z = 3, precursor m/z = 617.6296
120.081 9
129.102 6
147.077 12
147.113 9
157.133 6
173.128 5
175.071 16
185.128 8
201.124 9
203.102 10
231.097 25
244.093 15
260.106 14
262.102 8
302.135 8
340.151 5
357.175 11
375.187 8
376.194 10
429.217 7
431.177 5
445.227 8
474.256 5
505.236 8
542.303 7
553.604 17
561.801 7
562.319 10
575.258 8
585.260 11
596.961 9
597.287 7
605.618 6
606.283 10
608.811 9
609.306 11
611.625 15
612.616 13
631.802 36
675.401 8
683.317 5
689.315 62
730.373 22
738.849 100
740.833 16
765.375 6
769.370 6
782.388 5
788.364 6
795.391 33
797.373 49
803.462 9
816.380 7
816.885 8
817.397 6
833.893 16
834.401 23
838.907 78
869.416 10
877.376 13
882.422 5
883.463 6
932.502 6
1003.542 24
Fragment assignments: 376.194 y4, 505.236 y5, 606.283 y6, 575.258 y10²⁺, 631.802 y11²⁺, 689.315 y12²⁺, 738.849 y13²⁺, 795.391 y14²⁺, 838.907 y15²⁺, 882.422 y16²⁺, 175.071 b2, 262.102 b3, 375.187 b4, 474.256 b5, 244.093 b3-H2O, 357.175 b4-H2O, 147.077 a2, 611.625 precursor-H2O³⁺, 173.128 int(SL-CO), 201.124 int(SL), 203.102 int(ET-CO), 231.097 int(ET)
Leading candidate: SSSLVDIREEETEGGSR - 99%
Formula: C73H123N23O33; Cleavages seen: 10 of 16; Neutral mass: 1849.867 Da; Order taken from the database: R8-E11, G14-R17

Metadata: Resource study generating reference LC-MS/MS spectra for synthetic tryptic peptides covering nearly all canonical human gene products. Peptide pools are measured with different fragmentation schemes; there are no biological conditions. Ion dissociation was performed by HCD. The peptides are synthetic standards.